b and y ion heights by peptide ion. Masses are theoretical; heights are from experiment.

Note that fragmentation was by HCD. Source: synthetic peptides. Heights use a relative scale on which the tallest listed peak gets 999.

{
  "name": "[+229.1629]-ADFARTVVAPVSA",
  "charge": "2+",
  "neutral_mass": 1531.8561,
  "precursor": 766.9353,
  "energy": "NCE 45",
  "mass_to_charge": [177.087, 276.155, 301.207, 373.208, 416.234, 444.245, 446.248, 495.782, 545.316, 563.303, 580.835, 629.361, 634.340, 790.441, 891.489, 899.531, 970.568, 990.557, 1089.625, 1117.636, 1160.662, 1232.663],
  "i": [310, 60, 260, 140, 999, 30, 330, 390, 400, 470, 200, 100, 370, 50, 50, 20, 20, 90, 90, 160, 60, 30],
  "ion": ["y2+", "y3+", "b1+", "y4+", "b2+", "y5+", "b6++", "b7++", "b8++", "b3+", "b9++", "b10++", "b4+", "b5+", "b6+", "y9+", "y10+", "b7+", "b8+", "y11+", "b9+", "y12+"]
}

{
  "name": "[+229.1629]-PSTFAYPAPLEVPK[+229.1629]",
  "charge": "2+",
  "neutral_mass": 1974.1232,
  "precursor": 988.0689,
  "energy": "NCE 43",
  "mass_to_charge": [376.276, 414.255, 473.328, 515.303, 572.397, 662.371, 701.440, 733.408, 896.472, 911.576, 993.524, 1064.561, 1079.666],
  "i": [240, 180, 999, 350, 80, 470, 30, 569, 250, 30, 20, 70, 20],
  "ion": ["y1+", "b2+", "y2+", "b3+", "y3+", "b4+", "y4+", "b5+", "b6+", "y6+", "b7+", "b8+", "y8+"]
}

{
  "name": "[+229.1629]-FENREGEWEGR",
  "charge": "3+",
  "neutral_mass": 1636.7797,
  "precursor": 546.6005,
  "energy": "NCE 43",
  "mass_to_charge": [175.119, 232.140, 361.183, 377.239, 388.716, 453.238, 481.748, 506.281, 509.739, 546.270, 547.262, 566.760, 620.324, 631.281, 639.309, 676.305, 703.831, 733.326, 862.369, 1091.532],
  "i": [390, 999, 170, 290, 80, 20, 40, 240, 20, 250, 320, 130, 90, 20, 60, 40, 50, 220, 100, 10],
  "ion": ["y1+", "y2+", "y3+", "b1+", "b4++", "b5++", "b6++", "b2+", "y8++", "b7++", "y4+", "y9++", "b3+", "y10++", "b8++", "y5+", "b9++", "y6+", "y7+", "b7+"]
}

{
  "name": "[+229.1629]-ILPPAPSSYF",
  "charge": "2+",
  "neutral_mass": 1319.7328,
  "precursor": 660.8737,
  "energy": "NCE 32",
  "mass_to_charge": [166.086, 329.150, 343.254, 416.182, 456.338, 553.391, 600.266, 721.481, 865.409, 905.566, 992.598, 1155.661],
  "i": [40, 60, 80, 10, 410, 50, 130, 999, 50, 50, 120, 10],
  "ion": ["y1+", "y2+", "b1+", "y3+", "b2+", "b3+", "y5+", "b5+", "y8+", "b7+", "b8+", "b9+"]
}

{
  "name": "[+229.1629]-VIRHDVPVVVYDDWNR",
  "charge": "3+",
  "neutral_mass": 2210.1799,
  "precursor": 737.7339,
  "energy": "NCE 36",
  "mass_to_charge": [175.119, 289.162, 299.716, 329.239, 368.245, 425.758, 442.323, 475.241, 475.293, 523.819, 573.353, 590.268, 598.424, 622.887, 672.422, 705.295, 811.467, 850.510, 868.358, 868.980, 949.578, 967.427, 1019.041, 1066.495, 1165.564, 1262.616, 1361.685],
  "i": [333, 16, 48, 79, 32, 999, 16, 349, 95, 190, 254, 254, 48, 254, 111, 63, 48, 127, 127, 95, 32, 111, 16, 111, 32, 127, 48],
  "ion": ["y1+", "y2+", "b3++", "b1+", "b4++", "b5++", "b2+", "y3+", "b6++", "b7++", "b8++", "y4+", "b3+", "b9++", "b10++", "y5+", "b12++", "b5+", "y6+", "b13++", "b6+", "y7+", "b15++", "y8+", "y9+", "y10+", "y11+"]
}

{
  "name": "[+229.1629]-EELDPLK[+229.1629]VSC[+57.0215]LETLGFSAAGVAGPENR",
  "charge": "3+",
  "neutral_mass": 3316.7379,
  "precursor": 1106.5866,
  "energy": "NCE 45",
  "mass_to_charge": [175.119, 289.162, 359.213, 488.255, 515.257, 572.279, 601.339, 642.384, 643.316, 691.918, 716.366, 735.434, 742.384, 799.406, 813.419, 815.450, 870.443, 871.992, 926.503, 936.513, 941.480, 987.037, 1028.512, 1072.090, 1175.580, 1232.602, 1283.761, 1345.686, 1446.734, 1575.776],
  "i": [170, 190, 300, 460, 80, 110, 150, 150, 100, 70, 999, 50, 40, 80, 70, 60, 60, 30, 90, 60, 60, 30, 70, 10, 40, 130, 10, 50, 50, 20],
  "ion": ["y1+", "y2+", "b1+", "b2+", "y4+", "y5+", "b3+", "b7++", "y6+", "b8++", "b4+", "b9++", "y7+", "y8+", "b5+", "b10++", "y9+", "b11++", "b6+", "b12++", "y10+", "b13++", "y11+", "b15++", "y12+", "y13+", "b7+", "y14+", "y15+", "y16+"]
}

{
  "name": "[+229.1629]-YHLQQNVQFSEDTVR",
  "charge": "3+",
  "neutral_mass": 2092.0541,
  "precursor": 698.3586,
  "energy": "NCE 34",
  "mass_to_charge": [175.119, 265.650, 274.187, 322.192, 375.235, 386.221, 393.234, 450.250, 490.262, 507.272, 530.292, 556.806, 619.305, 620.835, 643.377, 694.370, 706.337, 771.435, 853.405, 899.494, 981.464, 1013.537, 1080.532, 1112.605, 1194.575, 1240.664, 1322.634],
  "i": [130, 100, 40, 100, 280, 579, 140, 559, 140, 999, 719, 440, 100, 130, 490, 20, 450, 350, 709, 80, 589, 90, 190, 40, 150, 10, 60],
  "ion": ["y1+", "b2++", "y2+", "b3++", "y3+", "b4++", "b1+", "b5++", "y4+", "b6++", "b2+", "b7++", "y5+", "b8++", "b3+", "b9++", "y6+", "b4+", "y7+", "b5+", "y8+", "b6+", "y9+", "b7+", "y10+", "b8+", "y11+"]
}